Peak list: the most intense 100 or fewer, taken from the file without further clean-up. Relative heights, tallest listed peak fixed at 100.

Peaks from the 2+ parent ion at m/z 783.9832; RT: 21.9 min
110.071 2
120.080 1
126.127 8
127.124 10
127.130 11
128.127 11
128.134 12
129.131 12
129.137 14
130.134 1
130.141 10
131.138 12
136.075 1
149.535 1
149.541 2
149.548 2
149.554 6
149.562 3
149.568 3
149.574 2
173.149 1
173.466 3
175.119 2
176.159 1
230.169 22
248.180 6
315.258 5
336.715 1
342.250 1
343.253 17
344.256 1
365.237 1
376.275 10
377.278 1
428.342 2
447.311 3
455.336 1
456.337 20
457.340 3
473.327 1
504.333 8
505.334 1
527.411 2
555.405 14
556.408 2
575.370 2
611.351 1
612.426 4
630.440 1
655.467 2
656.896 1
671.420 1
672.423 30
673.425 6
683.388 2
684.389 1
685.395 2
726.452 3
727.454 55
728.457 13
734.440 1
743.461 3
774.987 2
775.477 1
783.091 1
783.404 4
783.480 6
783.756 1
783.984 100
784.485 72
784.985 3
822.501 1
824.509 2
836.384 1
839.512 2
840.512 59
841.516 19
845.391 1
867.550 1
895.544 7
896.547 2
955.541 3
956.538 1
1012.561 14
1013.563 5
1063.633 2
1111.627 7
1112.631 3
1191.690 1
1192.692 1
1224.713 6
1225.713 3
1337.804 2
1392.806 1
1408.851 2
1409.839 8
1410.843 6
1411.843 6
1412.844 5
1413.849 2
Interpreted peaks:
m/z 376.275: y1 +K(tmt)
m/z 447.311: y2 +A
m/z 504.333: y3 +G
m/z 575.370: y4 +A
m/z 672.423: y5 +P
m/z 743.461: y6 +A
m/z 840.512: y7 +P
m/z 955.541: y8 +D
m/z 1012.561: y9 +G
m/z 1111.627: y10 +V
m/z 1224.713: y11 +L
m/z 343.253: b1 +(tmt)-L
m/z 456.337: b2 +L
m/z 555.405: b3 +V
m/z 612.426: b4 +G
m/z 727.454: b5 +D
m/z 824.509: b6 +P
m/z 895.544: b7 +A
m/z 1063.633: b9 +PA
m/z 1191.690: b11 +GA
m/z 315.258: a1
m/z 428.342: a2
m/z 527.411: a3
m/z 867.550: a7
m/z 783.984: p^2+
m/z 230.169: intact tag
m/z 126.127: reporter
m/z 127.124: reporter
m/z 127.130: reporter
m/z 128.127: reporter
m/z 128.134: reporter
m/z 129.131: reporter
m/z 129.137: reporter
m/z 130.134: reporter
m/z 130.141: reporter
m/z 131.138: reporter
m/z 344.256: b1 iso1
m/z 377.278: y1 iso1
m/z 457.340: b2 iso1
m/z 505.334: y3 iso1
m/z 556.408: b3 iso1
m/z 673.425: y5 iso1
m/z 728.457: b5 iso1
m/z 784.485: p^2+ iso1
m/z 784.985: p^2+ iso2
m/z 841.516: y7 iso1
m/z 896.547: b7 iso1
m/z 956.538: y8 iso1
m/z 1013.563: y9 iso1
m/z 1112.631: y10 iso1
m/z 1192.692: b11 iso1
m/z 1225.713: y11 iso1
Call: (tmt)-LLVGDPAPAGAK(tmt), probability 99%
Mods: a TMT 6/10/11-plex tag on the N-terminus and a TMT 6/10/11-plex tag on K12
Formula: C66[13C]8H125N15[15N]2O19
Monoisotopic mass: 1565.9547 Da
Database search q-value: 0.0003
From protein: Putative transporter protein (CTHT_0038510, G0S8L5)
Location: 1056-1067

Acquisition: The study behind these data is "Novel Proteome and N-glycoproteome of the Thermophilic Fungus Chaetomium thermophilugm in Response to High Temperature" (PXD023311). The sample material stems from Thermochaetoides thermophila. The proteins had been digested by trypsin. Recorded with HCD fragmentation (instrument: Q Exactive Plus).